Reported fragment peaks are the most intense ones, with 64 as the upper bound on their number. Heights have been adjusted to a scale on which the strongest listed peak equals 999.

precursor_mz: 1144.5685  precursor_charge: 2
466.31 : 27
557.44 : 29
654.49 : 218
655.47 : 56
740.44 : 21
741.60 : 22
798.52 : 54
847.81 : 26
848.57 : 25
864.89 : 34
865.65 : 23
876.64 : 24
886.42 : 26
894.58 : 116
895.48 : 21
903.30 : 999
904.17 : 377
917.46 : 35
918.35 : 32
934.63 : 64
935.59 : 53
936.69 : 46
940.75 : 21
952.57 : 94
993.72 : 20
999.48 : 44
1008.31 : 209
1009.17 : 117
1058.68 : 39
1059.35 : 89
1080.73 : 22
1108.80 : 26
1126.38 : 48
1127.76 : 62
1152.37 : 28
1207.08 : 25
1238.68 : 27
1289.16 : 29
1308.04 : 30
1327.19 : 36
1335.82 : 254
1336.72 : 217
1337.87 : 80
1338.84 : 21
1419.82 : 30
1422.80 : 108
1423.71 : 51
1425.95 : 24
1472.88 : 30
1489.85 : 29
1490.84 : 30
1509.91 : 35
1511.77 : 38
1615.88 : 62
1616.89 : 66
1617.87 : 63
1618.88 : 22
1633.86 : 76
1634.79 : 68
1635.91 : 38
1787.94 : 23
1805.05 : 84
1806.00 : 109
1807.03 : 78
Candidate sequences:
  GNTPLPPTSSPPSN[Deamidated]AAGSPPDAVR - 40%
  GNTPLPPTSSPPSNAAGSPPDAVR via the M+1 peak - 35%
  something else - 25%
The 1 Da shift has two readings: isotope or deamidation.
Neutral mass: 2287.122 Da
Annotated peaks (top candidate):
y19++	903.30
y6	654.49
y14	1336.72
y19-H2O++	894.58
y19	1806.00
b10	952.57
y22++	1059.35
y14 M+1	1337.87
y19 M+1	1807.03
b10-H2O	934.63
y6 M+1	655.47
y8	798.52
b16	1490.84
b16-H2O	1472.88
b15	1419.82
y5	557.44
b5-NH3	466.31
y19-H2O	1787.94
y7	741.60

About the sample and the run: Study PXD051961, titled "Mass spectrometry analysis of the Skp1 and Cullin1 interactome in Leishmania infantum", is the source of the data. This sample is of Leishmania infantum origin. Experimental condition: material: promastigote cells; genotype: 3xmyc-mCherry::SKP1 tagged; treatment: anti-myc pull-down, bait SKP1; extract: anti-myc immunoprecipitate, on-bead tryptic digest. The peptides come from proteins digested with trypsin. MS instrument: LTQ Orbitrap Velos | fragmentation: CID. The fragment scans are low resolution (about ±0.5 m/z).